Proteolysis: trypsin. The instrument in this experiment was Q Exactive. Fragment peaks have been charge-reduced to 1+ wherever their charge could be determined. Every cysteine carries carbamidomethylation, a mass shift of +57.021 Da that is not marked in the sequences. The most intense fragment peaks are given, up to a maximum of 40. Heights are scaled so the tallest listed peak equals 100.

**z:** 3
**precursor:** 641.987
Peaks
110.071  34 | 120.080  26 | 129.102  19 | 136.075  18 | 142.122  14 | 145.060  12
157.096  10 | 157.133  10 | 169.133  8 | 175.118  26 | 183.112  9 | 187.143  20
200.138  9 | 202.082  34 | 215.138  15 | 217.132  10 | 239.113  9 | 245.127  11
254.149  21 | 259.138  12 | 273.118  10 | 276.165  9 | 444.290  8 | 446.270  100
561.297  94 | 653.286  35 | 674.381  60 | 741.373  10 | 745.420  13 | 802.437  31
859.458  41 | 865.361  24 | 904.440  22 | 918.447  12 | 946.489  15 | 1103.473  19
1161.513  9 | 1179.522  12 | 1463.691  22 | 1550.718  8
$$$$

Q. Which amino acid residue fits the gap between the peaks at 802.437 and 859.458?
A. A difference of 57.021 is observed; it matches glycine (G), residue mass 57.021.

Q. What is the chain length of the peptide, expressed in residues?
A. The peptide has 19 residues.

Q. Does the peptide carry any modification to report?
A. The answer is no.

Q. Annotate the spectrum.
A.
mz,ion
175.118,y1
276.165,y2
446.270,y4
561.297,y5
674.381,y6
745.420,y7
802.437,y8
859.458,y9
946.489,y10
653.286,b6
865.361,b8
1179.522,b12
259.138,y2-17
1161.513,b12-18
145.060,a2
187.143,IT-28 internal
202.082,SGG internal
215.138,IT internal
239.113,HT internal
273.118,SGGA internal
110.071,immonium H

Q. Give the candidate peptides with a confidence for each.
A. DGELHTPDLSGGALDGITR
ID confidence: 0.99

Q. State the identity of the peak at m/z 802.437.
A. The ion at m/z 802.437 is y8, corresponding to the last 8 residues (GALDGITR), charge 1+.

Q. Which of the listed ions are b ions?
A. b6, b8 and b12.